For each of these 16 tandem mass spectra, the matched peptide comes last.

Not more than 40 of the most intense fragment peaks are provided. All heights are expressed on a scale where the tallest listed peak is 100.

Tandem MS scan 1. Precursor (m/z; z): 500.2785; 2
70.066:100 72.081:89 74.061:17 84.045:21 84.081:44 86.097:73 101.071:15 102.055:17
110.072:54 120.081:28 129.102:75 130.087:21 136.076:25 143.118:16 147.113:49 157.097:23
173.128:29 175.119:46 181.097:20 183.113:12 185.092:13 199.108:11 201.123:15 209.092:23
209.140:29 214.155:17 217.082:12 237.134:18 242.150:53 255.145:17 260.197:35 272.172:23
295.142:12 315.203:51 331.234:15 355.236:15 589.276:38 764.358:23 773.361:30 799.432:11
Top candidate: VTENQIPAK (90%)
PTMs: none
Mass error: +2.8 ppm
Protein: Anillin (ANLN, Q9NQW6)
Order not fixed by the main ion series: V1-T2, E3-I6, P7-A8
Ion assignments:
- immonium P, 70.07
- immonium V, 72.08
- y_1-H2O, 129.10
- immonium L/I, 86.10
- y_3, 315.20
- y_1, 147.11
- immonium K-NH3, 84.08
- a_2, 173.13
- y_1-NH3, 130.09
- immonium E-H2O, 84.05
- immonium T, 74.06
- immonium E, 102.06
- immonium Q, 101.07
- b_2, 201.12
- b_2-H2O, 183.11
- y_7, 799.43

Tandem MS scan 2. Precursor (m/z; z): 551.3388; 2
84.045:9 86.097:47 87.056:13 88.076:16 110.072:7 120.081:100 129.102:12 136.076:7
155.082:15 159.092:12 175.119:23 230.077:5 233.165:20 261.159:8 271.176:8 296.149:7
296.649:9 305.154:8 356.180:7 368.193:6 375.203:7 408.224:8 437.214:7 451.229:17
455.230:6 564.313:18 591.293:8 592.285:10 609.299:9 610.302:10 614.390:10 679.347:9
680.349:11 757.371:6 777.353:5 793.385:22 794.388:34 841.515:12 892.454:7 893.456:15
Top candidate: FLNILEKPK (90%)
PTMs: none
Mass error: +3.3 ppm
Protein: Protein lin-52 homolog (LIN52, Q52LA3)
Order not fixed by the main ion series: F1-L2, L5-K9
Ion assignments:
- immonium F, 120.08
- immonium L/I, 86.10
- a_2, 233.17
- immonium N, 87.06
- y_1-H2O, 129.10
- y_7, 841.52
- y_5, 614.39
- immonium E-H2O, 84.05
- b_2, 261.16
- b_3, 375.20

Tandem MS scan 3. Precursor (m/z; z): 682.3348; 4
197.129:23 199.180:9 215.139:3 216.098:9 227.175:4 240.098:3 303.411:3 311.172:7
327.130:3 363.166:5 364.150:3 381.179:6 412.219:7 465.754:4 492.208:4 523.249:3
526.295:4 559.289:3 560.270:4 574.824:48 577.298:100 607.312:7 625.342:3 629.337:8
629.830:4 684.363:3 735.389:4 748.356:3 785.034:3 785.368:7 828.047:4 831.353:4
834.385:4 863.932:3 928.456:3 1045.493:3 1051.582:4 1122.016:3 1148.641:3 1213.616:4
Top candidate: ILEQEEEEEQAGKPGEPSKKEEGR (90%)
PTMs: none
Mass error: +2.1 ppm
Protein: Serrate RNA effector molecule homolog (SRRT, Q9BXP5)
Order not fixed by the main ion series: E3-Q4, E9-Q10, A11-K13, P14-G15, P17-R24
Ion assignments:
- a_2, 199.18
- y_11^2, 607.31
- b_2, 227.18
- y_14^2, 735.39
- y_11, 1213.62
- b_15^2, 834.39
- y_8^2, 465.75
- y_16^2, 863.93
- y_20^2, 1122.02
- y_17^2, 928.46
- y_20^3, 748.36

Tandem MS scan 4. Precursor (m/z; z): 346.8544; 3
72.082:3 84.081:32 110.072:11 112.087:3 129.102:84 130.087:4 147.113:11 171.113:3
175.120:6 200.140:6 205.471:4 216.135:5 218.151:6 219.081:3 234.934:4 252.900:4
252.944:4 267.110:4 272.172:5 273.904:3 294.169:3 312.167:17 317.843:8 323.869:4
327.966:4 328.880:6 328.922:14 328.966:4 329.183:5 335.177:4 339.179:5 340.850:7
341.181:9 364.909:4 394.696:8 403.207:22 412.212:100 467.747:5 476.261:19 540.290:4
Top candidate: SKEHERPR (95%)
PTMs: none
Mass error: +4.5 ppm
Protein: Protein flightless-1 homolog (FLII, Q13045)
Order not fixed by the main ion series: E3-R6
Ion assignments:
- y_6^2, 412.21
- immonium K-NH3, 84.08
- y_6-H2O^2, 403.21
- y_7^2, 476.26
- immonium H, 110.07
- precursor-NH3^3, 341.18
- y_7^3, 317.84
- precursor-H2O^3, 340.85
- y_1, 175.12
- y_2, 272.17
- y_7-NH3^2, 467.75
- y_5-NH3^2, 339.18
- b_2, 216.14
- int(EH), 267.11
- y_4-NH3, 540.29
- immonium R-NH3, 112.09

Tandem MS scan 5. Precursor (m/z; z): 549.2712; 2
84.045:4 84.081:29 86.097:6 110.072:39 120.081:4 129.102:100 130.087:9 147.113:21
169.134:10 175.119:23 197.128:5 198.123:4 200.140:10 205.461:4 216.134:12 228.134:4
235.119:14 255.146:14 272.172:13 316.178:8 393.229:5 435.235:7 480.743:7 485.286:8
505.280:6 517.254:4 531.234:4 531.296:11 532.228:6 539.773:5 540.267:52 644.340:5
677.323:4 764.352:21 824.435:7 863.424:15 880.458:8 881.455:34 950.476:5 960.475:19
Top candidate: HPVSTSENAR (99%)
PTMs: none
Mass error: +1.6 ppm
Protein: Protein TASOR 2 (TASOR2, Q5VWN6)
Order not fixed by the main ion series: T5-A9
Ion assignments:
- precursor-H2O^2, 540.27
- immonium H, 110.07
- y_1, 175.12
- y_7, 764.35
- y_9, 960.48
- y_8, 863.42
- b_2, 235.12
- b_3-H2O, 316.18
- y_9^2, 480.74
- immonium E-H2O, 84.05
- y_6, 677.32

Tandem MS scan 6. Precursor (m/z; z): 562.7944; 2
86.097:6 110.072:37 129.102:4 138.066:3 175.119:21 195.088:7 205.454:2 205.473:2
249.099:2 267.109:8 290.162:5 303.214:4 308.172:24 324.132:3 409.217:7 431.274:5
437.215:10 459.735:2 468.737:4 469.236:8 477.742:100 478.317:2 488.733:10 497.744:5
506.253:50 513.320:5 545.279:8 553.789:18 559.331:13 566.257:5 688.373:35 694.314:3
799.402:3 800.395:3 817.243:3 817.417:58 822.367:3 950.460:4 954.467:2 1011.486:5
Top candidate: LGHEEQQKR (99%)
PTMs: none
Mass error: +0.7 ppm
Protein: Reticulocalbin-2 (RCN2, Q14257)
Order not fixed by the main ion series: none
Ion assignments:
- y_7^2, 477.74
- y_6, 817.42
- y_8^2, 506.25
- immonium H, 110.07
- y_5, 688.37
- b_3, 308.17
- y_1, 175.12
- precursor-H2O^2, 553.79
- y_4, 559.33
- b_4, 437.22
- int(HE), 267.11
- y_6^2, 409.22
- int(GH), 195.09
- immonium L/I, 86.10
- b_5, 566.26
- y_3, 431.27
- b_3-H2O, 290.16
- y_8-NH3^2, 497.74
- y_2, 303.21
- b_8, 950.46
- y_7-H2O^2, 468.74
- b_7, 822.37
- y_6-H2O, 799.40
- int(GHE), 324.13
- b_6, 694.31
- y_6-NH3, 800.40
- y_7, 954.47
- int(HE-H2O), 249.10

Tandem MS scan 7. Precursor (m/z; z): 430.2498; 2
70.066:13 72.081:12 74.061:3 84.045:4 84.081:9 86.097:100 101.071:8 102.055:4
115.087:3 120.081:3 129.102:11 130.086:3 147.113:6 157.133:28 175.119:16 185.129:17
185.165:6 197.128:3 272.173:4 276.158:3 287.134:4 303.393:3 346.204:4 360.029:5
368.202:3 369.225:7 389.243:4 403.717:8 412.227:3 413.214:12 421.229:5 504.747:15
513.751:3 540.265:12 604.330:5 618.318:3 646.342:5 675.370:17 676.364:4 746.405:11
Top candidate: LAASQIEK (99%)
PTMs: none
Mass error: +4.6 ppm
Order not fixed by the main ion series: S4-Q5
Ion assignments:
- immonium L/I, 86.10
- a_2, 157.13
- b_2, 185.13
- y_6, 675.37
- y_7, 746.41
- y_1-H2O, 129.10
- immonium K-NH3, 84.08
- immonium Q, 101.07
- y_1, 147.11
- y_5, 604.33
- immonium E-H2O, 84.05
- y_3, 389.24
- int(ASQ), 287.13
- immonium E, 102.06
- y_2, 276.16
- y_1-NH3, 130.09

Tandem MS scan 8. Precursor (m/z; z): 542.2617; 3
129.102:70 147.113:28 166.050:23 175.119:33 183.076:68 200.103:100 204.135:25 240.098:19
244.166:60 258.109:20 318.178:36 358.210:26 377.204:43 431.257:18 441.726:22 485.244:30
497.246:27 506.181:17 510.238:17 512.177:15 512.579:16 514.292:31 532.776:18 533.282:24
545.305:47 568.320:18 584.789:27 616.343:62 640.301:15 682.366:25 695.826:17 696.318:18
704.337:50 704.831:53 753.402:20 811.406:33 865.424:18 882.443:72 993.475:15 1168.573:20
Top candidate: AQQESAQAENHLNGK (99%)
PTMs: none
Mass error: +1.9 ppm
Protein: Intraflagellar transport protein 43 homolog (IFT43, Q96FT9)
Order not fixed by the main ion series: A1-Q2, Q3-E4, S5-Q7
Ion assignments:
- b_2, 200.10
- y_8, 882.44
- y_1-H2O, 129.10
- b_2-NH3, 183.08
- y_13-NH3^2, 704.83
- y_13-H2O^2, 704.34
- y_3, 318.18
- y_7, 811.41
- y_1, 147.11
- y_11^2, 584.79
- y_9-NH3^2, 497.25
- y_2, 204.14
- y_6, 682.37
- y_8^2, 441.73
- int(QE), 258.11
- y_11, 1168.57
- int(QE-H2O), 240.10
- y_8-NH3, 865.42
- y_5, 568.32
- y_4, 431.26
- y_12-H2O^2, 640.30
- y_9-NH3, 993.48

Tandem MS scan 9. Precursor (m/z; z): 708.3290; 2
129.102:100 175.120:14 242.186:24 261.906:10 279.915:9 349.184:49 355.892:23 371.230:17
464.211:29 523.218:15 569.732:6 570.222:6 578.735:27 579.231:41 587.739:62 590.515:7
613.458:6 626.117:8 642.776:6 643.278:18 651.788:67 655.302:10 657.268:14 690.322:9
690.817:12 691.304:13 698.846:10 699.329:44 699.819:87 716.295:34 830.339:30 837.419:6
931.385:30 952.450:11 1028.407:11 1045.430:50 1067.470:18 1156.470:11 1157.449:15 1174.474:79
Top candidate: LKENTNHDDSSR (99%)
PTMs: none
Mass error: -0.2 ppm
Protein: Chromodomain-helicase-DNA-binding protein 1 (CHD1, O14646)
Order not fixed by the main ion series: none
Ion assignments:
- precursor-NH3^2, 699.82
- y_10, 1174.47
- y_11^2, 651.79
- y_10^2, 587.74
- y_9, 1045.43
- y_3, 349.18
- precursor-H2O^2, 699.33
- y_5, 579.23
- y_6, 716.30
- y_7, 830.34
- y_8, 931.39
- y_4, 464.21
- y_10-H2O^2, 578.74
- b_2, 242.19
- y_11-NH3^2, 643.28
- b_9, 1067.47
- b_3, 371.23
- y_10-NH3, 1157.45
- y_9^2, 523.22
- y_1, 175.12
- y_10-H2O, 1156.47
- b_8, 952.45
- y_9-NH3, 1028.41
- b_7, 837.42
- y_11-H2O^2, 642.78

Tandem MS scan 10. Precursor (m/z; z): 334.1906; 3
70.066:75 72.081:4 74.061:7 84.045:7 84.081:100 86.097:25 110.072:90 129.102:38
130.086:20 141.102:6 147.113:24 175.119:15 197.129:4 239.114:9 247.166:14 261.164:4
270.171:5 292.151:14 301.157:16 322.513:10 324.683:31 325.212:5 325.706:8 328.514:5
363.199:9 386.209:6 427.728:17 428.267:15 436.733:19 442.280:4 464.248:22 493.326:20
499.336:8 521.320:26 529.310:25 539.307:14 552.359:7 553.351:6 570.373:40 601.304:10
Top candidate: KTGIHTSTR (99%)
PTMs: none
Mass error: +3.8 ppm
Protein: U4/U6 small nuclear ribonucleoprotein Prp3 (PRPF3, O43395)
Order not fixed by the main ion series: G3-I4, S7-T8
Ion assignments:
- immonium K-NH3, 84.08
- immonium H, 110.07
- immonium L/I, 86.10
- y_4, 464.25
- y_8^2, 436.73
- y_8-H2O^2, 427.73
- y_5^2, 301.16
- y_1, 175.12
- y_5-H2O^2, 292.15
- y_5, 601.30
- y_3, 363.20
- immonium T, 74.06
- y_7^2, 386.21
- precursor-NH3^3, 328.51

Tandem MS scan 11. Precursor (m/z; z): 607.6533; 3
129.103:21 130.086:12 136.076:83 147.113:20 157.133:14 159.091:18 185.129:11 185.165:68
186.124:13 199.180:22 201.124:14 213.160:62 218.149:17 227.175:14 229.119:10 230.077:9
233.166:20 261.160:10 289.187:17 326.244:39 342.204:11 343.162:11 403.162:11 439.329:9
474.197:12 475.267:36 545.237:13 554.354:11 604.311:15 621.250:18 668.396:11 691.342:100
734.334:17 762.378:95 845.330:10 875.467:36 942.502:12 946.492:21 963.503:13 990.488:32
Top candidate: LVILDNYDLASEWAAK (99%)
PTMs: none
Mass error: +1.3 ppm
Protein: Glucosamine-6-phosphate deaminase 2 (GNPDA2, Q8TDQ7)
Order not fixed by the main ion series: L1-V2
Ion assignments:
- y_6, 691.34
- y_7, 762.38
- immonium Y, 136.08
- a_2, 185.17
- b_2, 213.16
- b_3, 326.24
- y_4, 475.27
- y_8, 875.47
- y_9, 990.49
- int(IL-CO), 199.18
- b_8, 946.49
- y_1-H2O, 129.10
- y_1, 147.11
- immonium W, 159.09
- y_3, 289.19
- y_2, 218.15
- y_5, 604.31
- y_2-NH3, 201.12
- int(IL), 227.18
- int(LA-CO), 157.13
- y_1-NH3, 130.09
- int(ASEW), 474.20
- int(ILD), 342.20
- b_6, 668.40
- int(LDN), 343.16
- int(SEW), 403.16
- b_5, 554.35
- int(LA), 185.13
- int(LD), 229.12
- int(DN), 230.08
- b_4, 439.33

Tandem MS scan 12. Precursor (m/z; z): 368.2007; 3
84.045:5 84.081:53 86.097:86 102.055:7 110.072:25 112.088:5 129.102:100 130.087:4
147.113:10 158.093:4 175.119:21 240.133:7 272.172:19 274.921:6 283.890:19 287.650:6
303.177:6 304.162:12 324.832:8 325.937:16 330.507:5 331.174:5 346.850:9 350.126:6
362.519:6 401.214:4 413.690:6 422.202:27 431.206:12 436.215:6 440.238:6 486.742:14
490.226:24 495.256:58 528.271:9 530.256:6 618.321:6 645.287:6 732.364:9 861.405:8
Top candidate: IKENKGEER (99%)
PTMs: none
Mass error: +2.2 ppm
Protein: Hexokinase-2 (HK2, P52789)
Order not fixed by the main ion series: G6-E7
Ion assignments:
- immonium L/I, 86.10
- y_8^2, 495.26
- immonium K-NH3, 84.08
- y_7-H2O^2, 422.20
- y_4, 490.23
- y_1, 175.12
- y_8-NH3^2, 486.74
- y_7^2, 431.21
- y_2, 304.16
- y_6, 732.36
- y_7, 861.41
- immonium E, 102.06
- y_5, 618.32
- immonium E-H2O, 84.05
- y_8^3, 330.51
- immonium R-NH3, 112.09
- y_1-NH3, 158.09

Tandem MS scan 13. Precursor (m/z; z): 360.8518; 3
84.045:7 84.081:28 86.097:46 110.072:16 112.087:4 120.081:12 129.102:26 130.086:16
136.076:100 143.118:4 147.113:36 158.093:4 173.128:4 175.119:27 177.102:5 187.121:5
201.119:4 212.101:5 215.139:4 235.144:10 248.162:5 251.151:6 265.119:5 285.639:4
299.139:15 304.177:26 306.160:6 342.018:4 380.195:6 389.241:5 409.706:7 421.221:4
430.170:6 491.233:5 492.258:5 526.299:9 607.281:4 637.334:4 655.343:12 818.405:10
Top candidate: VYYEHLEK (99%)
PTMs: none
Mass error: +4.4 ppm
Protein: Small subunit processome component 20 homolog (UTP20, O75691)
Order not fixed by the main ion series: L6-E7
Ion assignments:
- immonium Y, 136.08
- immonium L/I, 86.10
- y_1, 147.11
- immonium K-NH3, 84.08
- y_1-H2O, 129.10
- y_1-NH3, 130.09
- immonium H, 110.07
- y_5, 655.34
- y_6, 818.41
- a_2, 235.14
- y_4, 526.30
- y_6^2, 409.71
- immonium E-H2O, 84.05
- int(EHL), 380.20
- int(HL), 251.15
- int(YEH), 430.17
- y_3, 389.24
- y_7^2, 491.23
- y_5-H2O, 637.33

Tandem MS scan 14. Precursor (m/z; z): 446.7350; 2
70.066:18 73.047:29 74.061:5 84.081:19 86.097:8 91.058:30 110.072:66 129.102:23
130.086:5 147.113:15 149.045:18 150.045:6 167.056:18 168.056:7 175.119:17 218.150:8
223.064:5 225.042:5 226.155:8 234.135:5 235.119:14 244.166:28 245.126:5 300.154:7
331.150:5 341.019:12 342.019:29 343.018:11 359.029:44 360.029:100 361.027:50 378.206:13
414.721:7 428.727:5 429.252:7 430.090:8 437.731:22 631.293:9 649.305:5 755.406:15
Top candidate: HPNQATPK (99%)
PTMs: none
Mass error: -0.9 ppm
Protein: Enhancer of mRNA-decapping protein 3 (EDC3, Q96F86)
Order not fixed by the main ion series: N3-T6
Ion assignments:
- immonium H, 110.07
- y_2, 244.17
- y_1-H2O, 129.10
- precursor-H2O^2, 437.73
- immonium K-NH3, 84.08
- immonium P, 70.07
- y_7, 755.41
- y_1, 147.11
- b_2, 235.12
- y_7^2, 378.21
- b_6-H2O, 631.29
- y_2-H2O, 226.16
- immonium T, 74.06
- y_1-NH3, 130.09
- b_6, 649.31
- b_3-H2O, 331.15

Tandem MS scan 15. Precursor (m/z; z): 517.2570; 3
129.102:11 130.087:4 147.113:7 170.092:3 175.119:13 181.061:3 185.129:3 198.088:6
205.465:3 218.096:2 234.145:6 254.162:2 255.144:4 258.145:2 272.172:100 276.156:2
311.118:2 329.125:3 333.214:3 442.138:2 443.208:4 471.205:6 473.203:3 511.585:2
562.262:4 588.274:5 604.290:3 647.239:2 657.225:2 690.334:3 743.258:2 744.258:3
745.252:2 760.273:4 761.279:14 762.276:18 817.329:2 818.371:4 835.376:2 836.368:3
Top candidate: RFEEQQKNDVEK (90%)
PTMs: none
Mass error: -2.6 ppm
Protein: Zinc finger CCHC domain-containing protein 8 (ZCCHC8, Q6NZY4)
Order not fixed by the main ion series: R1-E4, N8-D9
Ion assignments:
- y_1-H2O, 129.10
- y_1, 147.11
- b_9^2, 588.27
- y_1-NH3, 130.09
- b_4, 562.26
- b_6, 818.37
- b_5, 690.33
- y_5, 604.29
- precursor-NH3^3, 511.59
- y_2-H2O, 258.15
- y_2, 276.16

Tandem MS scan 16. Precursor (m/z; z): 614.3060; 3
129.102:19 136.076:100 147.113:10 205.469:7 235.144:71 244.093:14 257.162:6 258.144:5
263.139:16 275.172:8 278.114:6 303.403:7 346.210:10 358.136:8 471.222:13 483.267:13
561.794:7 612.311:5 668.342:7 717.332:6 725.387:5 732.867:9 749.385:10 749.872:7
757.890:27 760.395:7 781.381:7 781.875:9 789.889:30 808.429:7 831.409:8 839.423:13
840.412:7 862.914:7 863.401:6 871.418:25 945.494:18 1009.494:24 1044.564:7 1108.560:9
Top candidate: VYNENLVHM[Oxidation]IEHAQK (99%)
PTMs: oxidation on M9
Mass error: +1.3 ppm
Protein: Pre-mRNA-splicing factor SPF27 (BCAS2, O75934)
Order not fixed by the main ion series: N5-L6, H8-M9
Ion assignments:
- immonium Y, 136.08
- a_2, 235.14
- y_13^2, 789.89
- y_13-CH4SO^2, 757.89
- y_14^2, 871.42
- y_8, 1009.49
- y_1-H2O, 129.10
- y_8-CH4SO, 945.49
- b_2, 263.14
- int(NE), 244.09
- int(NENL), 471.22
- y_4, 483.27
- y_14-CH4SO^2, 839.42
- y_3, 346.21
- y_1, 147.11
- y_12^2, 732.87
- y_13-NH3^2+i, 781.88
- y_9, 1108.56
- int(NEN), 358.14
- y_2, 275.17
- y_13-NH3^2, 781.38
- y_7-CH4SO, 808.43
- y_9-CH4SO, 1044.56
- y_14-NH3^2, 862.91
- y_11^2, 668.34
- y_2-H2O, 257.16
- int(YN), 278.11
- y_5, 612.31
- y_6, 725.39
- y_2-NH3, 258.14

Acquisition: Organism(s): Homo sapiens. Enzyme used for proteolysis: trypsin. The instrument was Q Exactive HF, and the fragmentation method was HCD.